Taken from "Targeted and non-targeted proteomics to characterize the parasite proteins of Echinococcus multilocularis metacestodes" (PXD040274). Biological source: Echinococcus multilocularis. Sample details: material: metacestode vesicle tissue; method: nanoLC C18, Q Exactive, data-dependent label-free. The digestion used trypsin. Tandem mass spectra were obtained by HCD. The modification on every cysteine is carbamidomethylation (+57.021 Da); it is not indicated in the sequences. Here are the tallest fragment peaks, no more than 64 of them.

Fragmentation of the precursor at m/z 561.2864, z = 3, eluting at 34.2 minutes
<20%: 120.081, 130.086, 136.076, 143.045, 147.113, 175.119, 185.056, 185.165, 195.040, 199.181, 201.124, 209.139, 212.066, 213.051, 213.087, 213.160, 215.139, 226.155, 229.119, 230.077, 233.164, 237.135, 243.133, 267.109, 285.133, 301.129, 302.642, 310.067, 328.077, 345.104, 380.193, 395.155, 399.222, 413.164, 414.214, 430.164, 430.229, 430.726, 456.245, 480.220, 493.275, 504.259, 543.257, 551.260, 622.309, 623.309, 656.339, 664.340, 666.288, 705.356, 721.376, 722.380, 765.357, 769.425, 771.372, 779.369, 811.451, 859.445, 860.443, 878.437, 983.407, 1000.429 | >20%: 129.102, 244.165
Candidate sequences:
1) DNDLIYHEIIPDPK (confident)
Modifications: none; Formula: C76H116N18O25; Calculated monoisotopic mass: 1680.8359 Da; Backbone bonds with an ion: 7 of 13; Neutral mass: 1680.837 Da
Fragment ions: 129.102 is y1-H2O; 130.086 is y1-NH3; 136.076 is imm Y; 147.113 is y1; 212.066 is b2-H2O; 213.051 is b2-NH3; 226.155 is y2-H2O; 230.077 is b2; 244.165 is y2; 328.077 is b3-NH3; 345.104 is b3; 380.193 is int(HEI); 414.214 is int(IYH); 456.245 is y4; 493.275 is int(HEII); 543.257 is int(IYHE); 811.451 is y7; 983.407 is b8-NH3; 1000.429 is b8